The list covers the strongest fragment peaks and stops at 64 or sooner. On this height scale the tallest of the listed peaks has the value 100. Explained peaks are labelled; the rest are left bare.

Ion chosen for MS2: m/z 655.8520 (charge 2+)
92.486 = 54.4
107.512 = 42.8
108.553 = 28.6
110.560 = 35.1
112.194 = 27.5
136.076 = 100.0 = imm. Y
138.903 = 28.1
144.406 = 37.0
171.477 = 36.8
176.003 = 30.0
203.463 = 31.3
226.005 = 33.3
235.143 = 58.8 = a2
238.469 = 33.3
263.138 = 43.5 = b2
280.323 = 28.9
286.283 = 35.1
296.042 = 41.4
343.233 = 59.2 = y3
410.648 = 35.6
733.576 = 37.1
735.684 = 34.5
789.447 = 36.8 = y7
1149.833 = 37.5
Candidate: VYSATPSYVPVK [0.90]
Formula: C62H95N13O18 | Bond coverage: 3 of 11 | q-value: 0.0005 | Protein: Complement component 5 (c5, A0A671TKG8) | Protein positions: 488-499 | Protein's organism: Sparus aurata

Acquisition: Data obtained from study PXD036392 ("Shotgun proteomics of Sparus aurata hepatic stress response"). The sample comes from Sparus aurata. Digestion enzyme: trypsin. These spectra were measured on Q Exactive.